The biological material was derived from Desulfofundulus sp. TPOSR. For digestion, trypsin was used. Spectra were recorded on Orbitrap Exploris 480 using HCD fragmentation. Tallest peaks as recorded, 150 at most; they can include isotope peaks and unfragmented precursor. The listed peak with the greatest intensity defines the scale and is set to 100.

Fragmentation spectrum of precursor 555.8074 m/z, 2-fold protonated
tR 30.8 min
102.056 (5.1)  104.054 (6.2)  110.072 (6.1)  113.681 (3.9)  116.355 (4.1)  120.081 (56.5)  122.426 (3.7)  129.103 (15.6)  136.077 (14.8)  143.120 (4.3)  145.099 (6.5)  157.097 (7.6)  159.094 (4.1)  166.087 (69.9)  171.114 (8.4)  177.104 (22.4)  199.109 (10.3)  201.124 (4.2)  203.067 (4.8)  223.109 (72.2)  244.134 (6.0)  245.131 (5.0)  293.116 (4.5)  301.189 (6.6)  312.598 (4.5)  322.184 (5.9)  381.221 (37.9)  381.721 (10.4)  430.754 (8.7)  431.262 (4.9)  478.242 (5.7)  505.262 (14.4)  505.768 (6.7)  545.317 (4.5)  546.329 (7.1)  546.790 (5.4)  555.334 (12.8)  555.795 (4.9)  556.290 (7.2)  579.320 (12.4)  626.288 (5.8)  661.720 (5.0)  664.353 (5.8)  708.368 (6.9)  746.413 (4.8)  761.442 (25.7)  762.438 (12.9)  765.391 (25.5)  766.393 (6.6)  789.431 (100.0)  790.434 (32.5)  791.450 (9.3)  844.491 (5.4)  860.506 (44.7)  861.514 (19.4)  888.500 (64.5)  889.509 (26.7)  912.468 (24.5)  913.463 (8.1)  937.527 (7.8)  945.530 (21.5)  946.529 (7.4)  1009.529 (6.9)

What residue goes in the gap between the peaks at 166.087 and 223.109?
The step is 57.022; glycine (G) has residue mass 57.021 and matches it.

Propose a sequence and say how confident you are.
{"TGYRTPLVGF": "probable"}

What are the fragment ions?
166.087 = y1, 223.109 = y2, 478.242 = b4, 789.431 = b7, 888.500 = b8, 860.506 = a8, 129.103 = int VG-CO, 157.097 = int VG, 171.114 = int TP-CO, 199.109 = int TP, 120.081 = immonium F, 136.077 = immonium Y, 790.434 = b7 iso1, 861.514 = a8 iso1, 889.509 = b8 iso1

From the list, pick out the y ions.
y1 and y2.

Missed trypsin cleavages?
n = 1; after R4.

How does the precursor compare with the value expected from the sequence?
The calculated m/z is 555.8007, so the error is +12.0 ppm.